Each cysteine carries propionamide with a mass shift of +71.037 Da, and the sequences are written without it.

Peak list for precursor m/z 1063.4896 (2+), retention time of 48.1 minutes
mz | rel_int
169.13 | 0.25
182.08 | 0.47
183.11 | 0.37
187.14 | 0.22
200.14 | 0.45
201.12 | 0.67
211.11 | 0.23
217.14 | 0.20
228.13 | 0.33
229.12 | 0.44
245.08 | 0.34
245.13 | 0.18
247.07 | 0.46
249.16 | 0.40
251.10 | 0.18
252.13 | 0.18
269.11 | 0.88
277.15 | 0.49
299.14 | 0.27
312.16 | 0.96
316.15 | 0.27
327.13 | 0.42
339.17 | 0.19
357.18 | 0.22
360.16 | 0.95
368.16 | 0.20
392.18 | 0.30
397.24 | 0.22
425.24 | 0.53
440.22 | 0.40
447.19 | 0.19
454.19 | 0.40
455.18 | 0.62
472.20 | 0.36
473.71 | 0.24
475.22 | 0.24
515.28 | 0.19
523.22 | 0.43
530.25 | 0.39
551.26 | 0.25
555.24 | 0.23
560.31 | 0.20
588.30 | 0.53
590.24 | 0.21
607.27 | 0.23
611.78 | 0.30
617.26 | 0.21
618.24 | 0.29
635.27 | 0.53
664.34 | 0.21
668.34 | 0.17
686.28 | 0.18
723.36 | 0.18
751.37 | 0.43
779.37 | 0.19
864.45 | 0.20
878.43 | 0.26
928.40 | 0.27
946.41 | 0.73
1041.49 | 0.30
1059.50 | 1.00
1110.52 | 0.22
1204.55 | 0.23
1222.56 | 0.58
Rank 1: QVEDYPVDIYYLMDLSY
Chance of being right: 99%
Elemental formula: C99H140N18O32S
Calculated mass: 2124.9602 Da
Precursor mass error: +2.1 ppm
Intensity explained: 62%
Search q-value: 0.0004
Protein: Integrin beta-3 (ITGB3, P05106)
Location: 132-148
Species: Homo sapiens
Neutral mass: 2124.965 Da
Cleavage: one end was not made by the enzyme
Peak assignments:
* 1059.50 = b9
* 312.16 = internal PVD
* 360.16 = internal LMD
* 269.11 = y2
* 946.41 = b8
* 455.18 = b4-NH3
* 1222.56 = b10
* 588.30 = internal PVDIY
* 635.27 = b5
* 425.24 = internal PVDI
* 182.08 = y1
* 200.14 = a2
* 523.22 = internal YLMD
* 751.37 = internal PVDIYY
* 440.22 = internal IYY
* 454.19 = b4-H2O
* 472.20 = b4
* 228.13 = b2
* 392.18 = internal DIY
* 1041.49 = b9-H2O
* 618.24 = b5-NH3
* 928.40 = b8-H2O
* 316.15 = internal DLS
* 475.22 = internal DYPV
* 1204.55 = b10-H2O
* 555.24 = internal DIYY
* 211.11 = b2-NH3
* 607.27 = a5
* 357.18 = b3
* 617.26 = b5-H2O
* 447.19 = internal MDLS
* 339.17 = b3-H2O
* 251.10 = y2-H2O

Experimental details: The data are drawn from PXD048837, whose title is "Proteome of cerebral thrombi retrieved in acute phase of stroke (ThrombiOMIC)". In terms of species, the sample is from Homo sapiens. Peptides were produced with trypsin as the protease. The peptide ions were fragmented by HCD; the mass spectrometer was Q Exactive.